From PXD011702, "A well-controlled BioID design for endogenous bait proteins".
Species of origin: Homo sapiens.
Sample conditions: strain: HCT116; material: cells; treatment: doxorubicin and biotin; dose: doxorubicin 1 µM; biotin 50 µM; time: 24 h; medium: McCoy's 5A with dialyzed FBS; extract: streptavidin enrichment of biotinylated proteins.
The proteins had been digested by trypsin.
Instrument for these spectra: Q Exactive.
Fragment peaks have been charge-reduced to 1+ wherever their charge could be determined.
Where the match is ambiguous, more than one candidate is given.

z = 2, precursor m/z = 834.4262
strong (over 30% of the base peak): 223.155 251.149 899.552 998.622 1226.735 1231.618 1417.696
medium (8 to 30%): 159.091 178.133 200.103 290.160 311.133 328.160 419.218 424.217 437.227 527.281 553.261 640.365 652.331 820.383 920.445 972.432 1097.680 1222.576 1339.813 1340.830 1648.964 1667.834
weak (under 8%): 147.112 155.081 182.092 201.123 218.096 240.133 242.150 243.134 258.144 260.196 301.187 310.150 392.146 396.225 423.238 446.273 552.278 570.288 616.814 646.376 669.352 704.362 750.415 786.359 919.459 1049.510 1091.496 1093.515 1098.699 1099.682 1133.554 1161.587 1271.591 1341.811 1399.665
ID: HIWPTLTDEEWIK
Confidence: near certain
Alternatives: none found
Elemental formula: C79H114N18O22; Calculated mass: 1666.8355 Da; Precursor mass error: +1.4 ppm; Bonds covered: 8 of 12; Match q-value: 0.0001; Protein: Pre-mRNA-processing-splicing factor 8 (PRPF8, Q6P2Q9); Position in protein: 1966-1978; Organism: Homo sapiens; Cleavage: one end was not made by the enzyme
Fragment assignments:
y(1)+ 147.112
y(2)+ 260.196
y(3)+ 446.273
y(5)+ 704.362
y(7)+ 920.445
y(10)+ 1231.618
y(11)+ 1417.696
b(2)+ 251.149
b(3)+ 437.227
b(9)+ 1093.515
b(10)+ 1222.576
y(11)-H2O+ 1399.665
b(3)-H2O+ 419.218
a(2)+ 223.155
precursor+ 1667.834
immonium W 159.091